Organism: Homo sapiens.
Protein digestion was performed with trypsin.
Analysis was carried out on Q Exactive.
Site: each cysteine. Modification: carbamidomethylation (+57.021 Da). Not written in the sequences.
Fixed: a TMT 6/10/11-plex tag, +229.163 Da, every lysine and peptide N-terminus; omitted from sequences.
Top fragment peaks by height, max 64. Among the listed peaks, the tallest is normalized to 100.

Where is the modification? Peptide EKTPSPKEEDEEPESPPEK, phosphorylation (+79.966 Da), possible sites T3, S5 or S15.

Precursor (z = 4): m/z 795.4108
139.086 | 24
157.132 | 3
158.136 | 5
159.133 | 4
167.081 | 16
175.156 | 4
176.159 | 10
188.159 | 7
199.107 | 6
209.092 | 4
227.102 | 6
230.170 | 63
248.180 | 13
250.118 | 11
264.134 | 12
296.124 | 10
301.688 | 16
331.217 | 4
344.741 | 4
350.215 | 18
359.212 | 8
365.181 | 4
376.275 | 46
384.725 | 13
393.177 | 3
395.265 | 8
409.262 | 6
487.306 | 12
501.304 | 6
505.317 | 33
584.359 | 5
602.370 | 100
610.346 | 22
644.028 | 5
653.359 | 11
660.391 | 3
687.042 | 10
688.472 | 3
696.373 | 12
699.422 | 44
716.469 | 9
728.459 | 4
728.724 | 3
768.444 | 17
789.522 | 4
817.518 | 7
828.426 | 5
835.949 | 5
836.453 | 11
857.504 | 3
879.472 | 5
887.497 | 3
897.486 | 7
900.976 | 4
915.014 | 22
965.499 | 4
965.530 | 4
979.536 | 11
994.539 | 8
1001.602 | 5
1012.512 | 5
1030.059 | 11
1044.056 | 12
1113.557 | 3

The modification must be on S15, not on S5, to fit b10(3+) at 610.346, b10(2+) at 915.014 and b12(2+) at 1044.056. Ion evidence (b10(3+) at 610.346, b10(2+) at 915.014 and b12(2+) at 1044.056) fits S15, not T3. Result: site S15, EKTPSPKEEDEEPES[Phospho]PPEK.

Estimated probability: 99%
Fragment annotation:
| m/z | ion |
|---|---|
| 199.107 | int TP |
| 209.092 | int EP-18 |
| 227.102 | int EP |
| 230.170 | intact tag |
| 301.688 | y3(2+) |
| 331.217 | a1 |
| 350.215 | y4(2+) |
| 359.212 | b1 |
| 376.275 | y1 |
| 384.725 | y5-98(2+) |
| 409.262 | b3(2+) |
| 487.306 | y2-18 |
| 501.304 | b5(2+) |
| 505.317 | y2 |
| 584.359 | y3-18 |
| 602.370 | y3 |
| 610.346 | b10(3+) |
| 653.359 | b11(3+) |
| 688.472 | a2 |
| 696.373 | b12(3+) |
| 699.422 | y4 |
| 716.469 | b2 |
| 728.459 | b7(2+) |
| 728.724 | b13(3+) |
| 768.444 | y5-98 |
| 789.522 | a3 |
| 817.518 | b3 |
| 828.426 | int PKEED |
| 857.504 | b9(2+) |
| 897.486 | y6-98 |
| 915.014 | b10(2+) |
| 979.536 | b11(2+) |
| 994.539 | y7-98 |
| 1001.602 | b5 |
| 1044.056 | b12(2+) |